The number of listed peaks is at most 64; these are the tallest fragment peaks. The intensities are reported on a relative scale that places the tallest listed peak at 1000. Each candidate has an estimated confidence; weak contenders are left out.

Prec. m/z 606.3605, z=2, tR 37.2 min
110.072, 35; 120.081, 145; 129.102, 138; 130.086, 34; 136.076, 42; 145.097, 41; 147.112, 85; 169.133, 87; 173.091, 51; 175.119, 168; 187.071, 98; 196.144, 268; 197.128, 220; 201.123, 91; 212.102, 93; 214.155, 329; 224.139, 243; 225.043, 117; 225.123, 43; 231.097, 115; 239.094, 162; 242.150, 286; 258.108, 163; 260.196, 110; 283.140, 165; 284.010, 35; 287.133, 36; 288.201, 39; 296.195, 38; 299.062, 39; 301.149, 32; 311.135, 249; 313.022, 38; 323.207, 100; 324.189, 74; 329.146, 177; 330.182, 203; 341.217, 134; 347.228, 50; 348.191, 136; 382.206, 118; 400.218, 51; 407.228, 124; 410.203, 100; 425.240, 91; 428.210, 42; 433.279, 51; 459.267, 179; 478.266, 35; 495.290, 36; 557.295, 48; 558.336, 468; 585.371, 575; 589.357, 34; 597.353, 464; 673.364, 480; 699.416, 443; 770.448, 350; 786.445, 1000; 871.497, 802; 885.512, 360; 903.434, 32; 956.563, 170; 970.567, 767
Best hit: QLVTANPSIIR - 0.99
Chemical formula: C53H94N16O16; Calculated monoisotopic mass: 1210.7034 Da; Mass error: +2.5 ppm; Cleavages seen: 7 of 10; Protein match: Alpha-N-acetylneuraminide alpha-2,8-sialyltransferase (ST8SIA1, Q92185); Location: 183-193; Taxon: Homo sapiens; Measured neutral mass: 1210.706 Da; Order not fixed by the main ion series: Q1-L2, P7-I9
Explained peaks: 145.097 int TA-28 | 173.091 int TA | 175.119 y_1 | 201.123 int VT | 212.102 int NP | 214.155 a_2 | 224.139 b_2-18 | 225.123 b_2-17 | 242.150 b_2 | 283.140 int ANP | 287.133 int TAN | 288.201 y_2 | 323.207 b_3-18 | 324.189 b_3-17 | 341.217 b_3 | 425.240 b_4-17 | 495.290 b_5-18 | 585.371 y_5 | 597.353 parent-18^2 | 699.416 y_6 | 770.448 y_7 | 871.497 y_8 | 970.567 y_9

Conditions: Sampled organism(s): Homo sapiens. Peptide fragmentation: HCD.